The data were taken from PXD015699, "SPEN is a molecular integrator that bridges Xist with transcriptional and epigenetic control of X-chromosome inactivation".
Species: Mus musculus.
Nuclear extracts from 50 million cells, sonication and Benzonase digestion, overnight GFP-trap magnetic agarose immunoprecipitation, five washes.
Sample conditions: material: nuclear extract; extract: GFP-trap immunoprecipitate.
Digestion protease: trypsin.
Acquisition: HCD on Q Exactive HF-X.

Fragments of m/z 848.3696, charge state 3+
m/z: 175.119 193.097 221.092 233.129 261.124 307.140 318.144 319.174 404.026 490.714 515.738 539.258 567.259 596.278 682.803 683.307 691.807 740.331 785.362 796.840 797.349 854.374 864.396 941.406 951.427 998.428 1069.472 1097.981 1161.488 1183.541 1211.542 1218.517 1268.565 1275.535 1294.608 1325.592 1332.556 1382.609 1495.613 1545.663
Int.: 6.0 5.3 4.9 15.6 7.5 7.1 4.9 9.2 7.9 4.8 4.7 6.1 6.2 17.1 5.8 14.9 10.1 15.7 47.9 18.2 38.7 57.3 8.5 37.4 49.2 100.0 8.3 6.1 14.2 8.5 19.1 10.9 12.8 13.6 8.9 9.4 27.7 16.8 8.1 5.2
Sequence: GGSFGGR[Methyl]SSGSPYGGGYGSGGGSGGYGSR (0.80) / none of these (0.20)
Measured neutral mass: 2542.087 Da
Identified fragments: 175.119 is y1; 193.097 is int(YG-CO); 221.092 is int(YG); 261.124 is y5-H2O 2+; 318.144 is int(PYG); 319.174 is y3; 490.714 is y12-H2O 2+; 515.738 is b12-H2O 2+; 539.258 is y5; 596.278 is y6; 682.803 is b16-H2O 2+; 683.307 is y7; 691.807 is b16 2+; 740.331 is y8; 796.840 is y18 2+; 797.349 is y9; 854.374 is y10; 864.396 is b10; 941.406 is y11; 951.427 is b11; 998.428 is y12; 1069.472 is y24 2+; 1097.981 is y25 2+; 1161.488 is y13; 1183.541 is a13; 1211.542 is b13; 1218.517 is y14; 1268.565 is b14; 1275.535 is y15; 1325.592 is b15; 1332.556 is y16; 1382.609 is b16; 1495.613 is y17; 1545.663 is b17